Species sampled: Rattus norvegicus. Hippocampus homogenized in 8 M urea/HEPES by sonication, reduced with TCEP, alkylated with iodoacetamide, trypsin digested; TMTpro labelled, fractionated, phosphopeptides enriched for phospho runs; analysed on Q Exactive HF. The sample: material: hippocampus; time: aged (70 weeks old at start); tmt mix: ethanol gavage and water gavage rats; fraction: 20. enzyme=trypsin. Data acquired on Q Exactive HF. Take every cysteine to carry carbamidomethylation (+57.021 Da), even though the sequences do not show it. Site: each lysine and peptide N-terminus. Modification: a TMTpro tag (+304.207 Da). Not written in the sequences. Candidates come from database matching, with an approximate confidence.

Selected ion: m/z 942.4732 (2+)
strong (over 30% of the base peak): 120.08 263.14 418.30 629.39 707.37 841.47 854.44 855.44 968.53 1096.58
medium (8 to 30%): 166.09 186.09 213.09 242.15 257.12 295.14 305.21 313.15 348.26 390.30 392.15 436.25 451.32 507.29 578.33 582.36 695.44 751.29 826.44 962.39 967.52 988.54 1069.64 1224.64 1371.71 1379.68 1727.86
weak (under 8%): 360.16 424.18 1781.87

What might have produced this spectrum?
IPNPDFFEDLEPF [0.99]

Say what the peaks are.
120.08 = immonium F, 166.09 = y(1), 263.14 = y(2), 305.21 = whole tag, 360.16 = int(PDF), 390.30 = a(1), 392.15 = int(FED), 418.30 = b(1), 424.18 = int(FFE), 629.39 = b(3), 751.29 = int(PDFFED), 841.47 = b(5), 988.54 = b(6), 1379.68 = b(9)

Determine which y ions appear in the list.
y1 and y2.

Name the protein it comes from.
Calnexin (Canx, P35565), residues 403 to 415.